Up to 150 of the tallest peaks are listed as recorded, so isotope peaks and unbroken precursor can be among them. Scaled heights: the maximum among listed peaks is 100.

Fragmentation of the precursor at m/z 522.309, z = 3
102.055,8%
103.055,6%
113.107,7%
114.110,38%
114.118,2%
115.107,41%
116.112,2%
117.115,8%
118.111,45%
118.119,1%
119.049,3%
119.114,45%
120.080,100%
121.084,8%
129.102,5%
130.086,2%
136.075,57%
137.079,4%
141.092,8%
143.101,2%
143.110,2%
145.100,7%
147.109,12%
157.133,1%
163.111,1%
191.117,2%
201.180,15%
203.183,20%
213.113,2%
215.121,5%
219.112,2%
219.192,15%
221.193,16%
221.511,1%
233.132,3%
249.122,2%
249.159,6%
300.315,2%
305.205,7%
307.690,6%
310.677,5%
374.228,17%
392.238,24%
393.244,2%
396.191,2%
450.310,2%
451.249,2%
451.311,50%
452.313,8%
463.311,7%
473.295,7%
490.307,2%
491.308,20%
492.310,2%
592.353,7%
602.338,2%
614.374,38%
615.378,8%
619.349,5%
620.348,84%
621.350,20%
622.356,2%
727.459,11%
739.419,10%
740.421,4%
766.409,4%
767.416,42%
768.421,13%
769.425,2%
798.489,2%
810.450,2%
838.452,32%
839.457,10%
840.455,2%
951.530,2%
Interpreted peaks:
451.31 → y_1 +K[+304.2054]
614.37 → y_2 +Y
307.69 → y_2^2+
727.46 → y_3 +L
798.49 → y_4 +A
392.24 → b_1 +[+304.2054]-S
491.31 → b_2 +V
620.35 → b_3 +E
767.42 → b_4 +F
838.45 → b_5 +A
951.53 → b_6 +L
473.30 → b_2-18
602.34 → b_3-18
463.31 → a_2
592.35 → a_3
739.42 → a_4
191.12 → int. FA-28
219.11 → int. FA
102.06 → E immonium
136.08 → Y immonium
113.11 → tag reporter
114.11 → tag reporter
114.12 → tag reporter
115.11 → tag reporter
116.11 → tag reporter
117.12 → tag reporter
118.11 → tag reporter
118.12 → tag reporter
119.11 → tag reporter
137.08 → Y immonium iso1
393.24 → b_1 iso1
452.31 → y_1 iso1
492.31 → b_2 iso1
615.38 → y_2 iso1
621.35 → b_3 iso1
622.36 → b_3 iso2
740.42 → a_4 iso1
768.42 → b_4 iso1
769.43 → b_4 iso2
839.46 → b_5 iso1
840.46 → b_5 iso2
Peptide matches:
* [+304.2054]-SVEFALYK[+304.2054], 99%
Formula: C60[13C]14H117N15[15N]2O19
Observed mass: 1563.905 Da

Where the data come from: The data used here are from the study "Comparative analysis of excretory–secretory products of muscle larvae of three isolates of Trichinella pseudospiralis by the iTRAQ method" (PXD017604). Organism(s): Trichinella pseudospiralis. Sample details: material: excretory-secretory products of muscle larvae; time: muscle larva stage; isolates mixed: USA, Australia, Russia (2 channels each). Proteins were cut into peptides with trypsin. Instrument | Q Exactive.